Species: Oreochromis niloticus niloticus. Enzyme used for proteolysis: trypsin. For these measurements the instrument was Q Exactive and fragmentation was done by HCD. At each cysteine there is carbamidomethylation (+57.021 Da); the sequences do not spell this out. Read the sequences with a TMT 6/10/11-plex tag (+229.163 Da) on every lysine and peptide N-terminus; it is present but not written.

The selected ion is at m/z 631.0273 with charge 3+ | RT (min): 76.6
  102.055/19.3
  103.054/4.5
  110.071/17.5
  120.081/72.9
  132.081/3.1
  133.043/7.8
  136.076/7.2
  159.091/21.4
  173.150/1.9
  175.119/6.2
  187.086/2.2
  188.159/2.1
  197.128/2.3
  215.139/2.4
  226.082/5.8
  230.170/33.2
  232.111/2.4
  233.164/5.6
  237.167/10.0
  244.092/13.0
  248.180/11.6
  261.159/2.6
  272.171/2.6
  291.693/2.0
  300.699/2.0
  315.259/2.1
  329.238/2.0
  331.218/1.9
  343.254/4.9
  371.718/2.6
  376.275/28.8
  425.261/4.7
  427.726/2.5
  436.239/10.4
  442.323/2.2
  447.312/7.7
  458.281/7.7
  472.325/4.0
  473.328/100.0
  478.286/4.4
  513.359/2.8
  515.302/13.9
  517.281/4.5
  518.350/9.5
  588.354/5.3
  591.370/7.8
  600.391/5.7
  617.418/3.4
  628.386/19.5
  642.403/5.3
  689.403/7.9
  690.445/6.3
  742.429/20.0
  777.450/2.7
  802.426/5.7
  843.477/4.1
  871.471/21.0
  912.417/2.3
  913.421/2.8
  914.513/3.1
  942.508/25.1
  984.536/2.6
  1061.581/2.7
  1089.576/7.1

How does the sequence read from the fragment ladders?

Converting the precursor at m/z 631.0273 (3+) to neutral mass gives 1890.060 Da.

Take water plus a proton (19.018) as the start and read the y series from the C-terminus:
y1 376.275: +357.257 = K(+229.16)
y2 473.328: +97.053 = P
y3 588.354: +115.026 = D
y4 689.403: +101.049 = T
Going from the last y ion to the whole peptide (MH+): 1201.66 = an unresolved gap

b series, read from the N-terminus, beginning at a proton (1.007):
b1 343.254: +342.247 = L/I with the terminal +229.16
b2 458.281: +115.027 = a mass that would fit D
b3 515.302: +57.021 = G
b4 628.386: +113.084 = L/I
b5 742.429: +114.043 = N
b6 871.471: +129.042 = E
b7 942.508: +71.037 = A
b8 1089.576: +147.068 = F

Joining the ladders at b 1089.576 and y 689.403: 113.10 = L/I

These steps get as far as L[115.027]GLNEAFLTDPK, leaving the gaps open. I and L are not distinguished.

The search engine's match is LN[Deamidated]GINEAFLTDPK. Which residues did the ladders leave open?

Gap 115.027 -> N[Deamidated] (115.027)
Total: 1890.050 Da calculated, 1890.060 Da from the precursor.

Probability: 0.99
Fragment assignments:
  376.28 y1
  473.33 y2
  237.17 y2^2
  588.35 y3
  689.40 y4
  343.25 b1
  458.28 b2
  515.30 b3
  628.39 b4
  742.43 b5
  871.47 b6
  942.51 b7
  1089.58 b8
  315.26 a1
  600.39 a4
  843.48 a6
  914.51 a7
  1061.58 a8
  197.13 int. LT-H2O
  215.14 int. LT
  226.08 int. NE-H2O
  233.16 int. FL-CO
  244.09 int. NE
  261.16 int. FL
  102.06 immonium E
  120.08 immonium F
  230.17 tag ion